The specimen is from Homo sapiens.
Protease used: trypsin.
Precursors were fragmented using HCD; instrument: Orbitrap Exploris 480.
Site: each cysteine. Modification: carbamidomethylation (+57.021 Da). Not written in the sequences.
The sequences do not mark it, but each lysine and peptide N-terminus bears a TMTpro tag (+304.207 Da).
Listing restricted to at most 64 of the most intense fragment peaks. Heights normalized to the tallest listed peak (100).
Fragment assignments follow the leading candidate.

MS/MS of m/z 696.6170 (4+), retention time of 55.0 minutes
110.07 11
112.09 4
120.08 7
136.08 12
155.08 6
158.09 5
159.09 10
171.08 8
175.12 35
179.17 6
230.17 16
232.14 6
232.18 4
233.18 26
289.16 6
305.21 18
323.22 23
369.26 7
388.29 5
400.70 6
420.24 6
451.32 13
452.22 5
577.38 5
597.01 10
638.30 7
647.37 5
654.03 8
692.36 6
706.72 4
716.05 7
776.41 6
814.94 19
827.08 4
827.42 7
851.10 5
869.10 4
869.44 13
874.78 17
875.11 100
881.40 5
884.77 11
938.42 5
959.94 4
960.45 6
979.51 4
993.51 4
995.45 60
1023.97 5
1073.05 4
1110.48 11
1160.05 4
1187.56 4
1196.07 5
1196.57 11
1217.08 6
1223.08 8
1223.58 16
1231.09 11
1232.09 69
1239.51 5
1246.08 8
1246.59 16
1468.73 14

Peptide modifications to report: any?
No.

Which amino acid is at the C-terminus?
Arginine, i.e. R.

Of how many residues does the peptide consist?
15 residues long.

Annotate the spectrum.
y1 = 175.12; y2 = 289.16; y3 = 452.22; y4 = 638.30; y6 = 881.40; y7 = 938.42; y8 = 995.45; y9 = 1110.48; y10 = 1239.51; y13^2+ = 959.94; y14^2+ = 1023.97; b1^2+ = 369.26; b7^3+ = 597.01; b10^3+ = 654.03; b11^3+ = 716.05; y1-17 = 158.09; precursor-17^4+ = 692.36; imm. R-17 = 112.09; imm. Y = 136.08; imm. W = 159.09; tag ion = 305.21; y13^2+ M+1 = 960.45

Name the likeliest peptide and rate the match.
  KQCSKEDGGGWWYNR 99%

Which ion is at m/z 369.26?
m/z 369.26, ion b1^2+, the first residue (K), charge 2+.

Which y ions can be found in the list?
y1, y2, y3, y4, y6, y7, y8, y9, y10, y13 and y14.

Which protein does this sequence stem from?
Fibrinogen beta chain (FGB, P02675), residues 422 to 436.

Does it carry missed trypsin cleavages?
No cut occurred after K1 and K5, so the count is 2.